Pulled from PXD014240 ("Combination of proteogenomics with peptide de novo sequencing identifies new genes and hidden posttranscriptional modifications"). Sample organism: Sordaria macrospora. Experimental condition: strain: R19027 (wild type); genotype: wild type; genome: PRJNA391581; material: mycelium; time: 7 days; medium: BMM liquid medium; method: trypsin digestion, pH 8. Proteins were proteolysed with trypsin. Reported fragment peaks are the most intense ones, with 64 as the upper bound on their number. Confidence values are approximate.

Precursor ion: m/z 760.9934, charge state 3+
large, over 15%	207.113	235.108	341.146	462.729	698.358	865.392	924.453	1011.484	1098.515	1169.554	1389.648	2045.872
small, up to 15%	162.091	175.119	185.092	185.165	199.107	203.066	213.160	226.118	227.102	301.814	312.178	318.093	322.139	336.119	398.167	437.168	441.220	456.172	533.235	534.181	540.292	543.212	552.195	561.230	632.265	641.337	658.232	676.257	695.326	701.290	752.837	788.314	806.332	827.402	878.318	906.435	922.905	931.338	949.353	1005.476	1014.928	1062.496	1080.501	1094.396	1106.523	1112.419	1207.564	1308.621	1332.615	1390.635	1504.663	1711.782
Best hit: SFSDDPQDGYASSPEGTVEHR
How sure: confident, 99%
Runners-up: none in contention
Molecular formula: C95H137N27O39
Precursor mass error: +0.7 ppm
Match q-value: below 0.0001
Stretches of unproven order: S1-F2, P6-Q7
Peak identities:
- 207.113: a2
- 924.453: y8
- 1098.515: y10
- 1169.554: y11
- 865.392: y16²⁺
- 1011.484: y9
- 235.108: b2
- 698.358: y6
- 341.146: internal DPQ
- 1389.648: y13
- 462.729: y8²⁺
- 312.178: y2
- 1504.663: y14
- 226.118: internal PQ
- 949.353: b9
- 827.402: y7
- 175.119: y1
- 318.093: internal SDD
- 1711.782: y16-H2O
- 441.220: y3
- 540.292: y4
- 931.338: b9-H2O
- 1332.615: y12
- 552.195: b5
- 322.139: b3
- 922.905: y17²⁺
- 203.066: internal SD
- 534.181: b5-H2O
- 227.102: internal PE
- 641.337: y5
- 906.435: y8-H2O
- 1112.419: b10
- 456.172: internal DDPQ
- 632.265: internal PQDGYA
- 561.230: internal PQDGY
- 1080.501: y10-H2O
- 199.107: internal PE-CO
- 398.167: internal PQDG
- 185.092: internal SP
- 752.837: y14²⁺
- 1094.396: b10-H2O
- 695.326: y13²⁺
- 1014.928: y19-H2O²⁺
- 336.119: internal DGY
- 437.168: b4